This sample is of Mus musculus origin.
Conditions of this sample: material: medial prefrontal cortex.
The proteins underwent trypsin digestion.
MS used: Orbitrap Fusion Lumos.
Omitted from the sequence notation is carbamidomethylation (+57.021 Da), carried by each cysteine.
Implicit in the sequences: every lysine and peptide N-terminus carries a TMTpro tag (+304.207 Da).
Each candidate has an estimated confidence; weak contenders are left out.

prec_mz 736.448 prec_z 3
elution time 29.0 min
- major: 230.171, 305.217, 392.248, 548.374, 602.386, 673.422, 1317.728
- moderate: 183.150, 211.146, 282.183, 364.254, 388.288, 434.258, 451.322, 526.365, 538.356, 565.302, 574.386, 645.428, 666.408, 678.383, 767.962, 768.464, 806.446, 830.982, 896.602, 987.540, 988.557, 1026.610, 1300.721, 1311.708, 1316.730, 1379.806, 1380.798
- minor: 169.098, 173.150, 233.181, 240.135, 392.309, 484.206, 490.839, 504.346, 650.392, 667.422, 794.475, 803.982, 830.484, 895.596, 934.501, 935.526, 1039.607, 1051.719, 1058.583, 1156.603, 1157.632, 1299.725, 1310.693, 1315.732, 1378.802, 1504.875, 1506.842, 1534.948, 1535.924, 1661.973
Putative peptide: SPLAPAAEDAKPK, very strong, 99%
Modifications: only the fixed ones
Chemical formula: C81[13C]21H170N18[15N]6O28
Calculated mass: 2206.3143 Da
Intensity explained: 49%
Source protein: T-box brain protein 1 (Tbr1, Q64336)
Position in protein: 594-606
Annotation: y1 = 451.322, y2 = 548.374, y3++ = 490.839, y4 = 1051.719, y4++ = 526.365, y9++ = 767.962, b1 = 392.248, b3 = 602.386, b4 = 673.422, b11++ = 830.484, y10-H2O++ = 794.475, a1 = 364.254, a3 = 574.386, a4 = 645.428, int. APA = 240.135, int. PLA = 282.183, int. PAAED = 484.206, intact tag = 305.217, y9++ isotope = 768.464, b11++ isotope = 830.982
Looks chimeric with: EMLQQSK (2+), giving y2 = 538.356, b2 = 565.302, y3 = 666.408, b3 = 678.383, b4 = 806.446, b5 = 934.501